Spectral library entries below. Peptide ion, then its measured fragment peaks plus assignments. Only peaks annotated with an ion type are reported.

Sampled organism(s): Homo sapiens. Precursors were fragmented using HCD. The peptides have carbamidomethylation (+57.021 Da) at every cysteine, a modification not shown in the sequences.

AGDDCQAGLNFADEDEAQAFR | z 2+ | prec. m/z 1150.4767
175.118 266 <y1>
244.093 48 <b3>
276.064 74 <int(DC)>
289.095 173 <int(CQ)>
322.187 132 <y2>
359.119 257 <b4>
360.134 53 <int(CQA)>
393.224 183 <y3>
404.123 44 <int(DCQ)>
475.158 48 <int(DCQA)>
519.150 119 <b5>
521.284 64 <y4>
592.320 300 <y5>
629.198 41 <b6-H2O>
630.182 145 <b6-NH3>
647.209 178 <b6>
718.250 42 <b7>
721.361 469 <y6>
775.260 56 <b8>
836.393 205 <y7>
888.349 54 <b9>
947.421 127 <y8-H2O>
965.428 411 <y8>
1080.453 438 <y9>
1298.566 543 <y11>
1395.590 128 <y12-NH3>
1412.607 799 <y12>
1525.698 219 <y13>
1565.699 71 <y14-NH3>
1582.709 999 <y14>
1653.754 527 <y15>
1764.772 52 <y16-NH3>
1781.820 66 <y16>
Confidence in the match: 99%

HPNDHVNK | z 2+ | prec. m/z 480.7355
110.072 999 <imm. H>
129.102 276 <y1-H2O>
130.086 53 <y1-NH3>
147.113 69 <y1>
235.119 298 <b2>
237.133 77 <int(HV)>
243.145 65 <y2-H2O>
244.128 74 <y2-NH3>
261.155 327 <y2>
301.129 61 <b5++>
327.129 43 <int(PND)>
331.150 219 <b3-H2O>
367.135 46 <int(NDH)>
412.208 54 <y7++>
446.177 234 <b4-H2O>
464.188 208 <b4>
466.204 61 <int(NDHV)>
471.731 138 <prec-H2O++>
497.283 212 <y4>
563.256 151 <int(PNDHV)>
583.236 200 <b5-H2O>
601.251 55 <b5>
677.299 65 <int(PNDHVN)>
682.307 152 <b6-H2O>
726.354 125 <y6>
806.378 83 <y7-NH3>
823.408 306 <y7>
Confidence in the match: 99%

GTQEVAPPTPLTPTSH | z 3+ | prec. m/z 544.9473
110.072 322 <imm. H>
131.081 151 <a2>
141.066 287 <b2-H2O>
141.102 142 <int(AP-CO)>
156.077 474 <y1>
159.076 180 <b2>
169.097 137 <int(AP)>
171.113 109 <int(VA)>
183.149 265 <int(PL-CO)>
199.108 132 <int(PT)>
211.144 228 <int(PL)>
215.140 132 <int(LT)>
225.099 159 <y2-H2O>
243.108 321 <y2>
258.108 182 <int(QE)>
269.125 169 <b3-H2O>
278.149 142 <int(PPT-H2O)>
294.180 132 <int(TPL-H2O)>
296.160 430 <int(PPT)>
312.192 142 <int(TPL)>
344.156 116 <y3>
357.178 165 <int(QEV)>
367.696 208 <y7-H2O++>
376.701 619 <y7++>
416.177 184 <b4>
418.220 273 <y8-H2O++>
441.210 999 <y4>
515.273 958 <y10-H2O++>
524.279 616 <y10++>
542.258 646 <y5>
550.790 280 <y11-H2O++>
568.273 211 <b6-H2O>
586.282 302 <b6>
655.342 230 <y6>
683.335 182 <b7>
734.385 127 <y7-H2O>
752.395 816 <y7>
835.434 124 <y8-H2O>
853.443 119 <y8>
863.429 219 <b9-H2O>
881.438 169 <b9>
932.486 154 <y9-H2O>
950.495 172 <y9>
Confidence in the match: 99%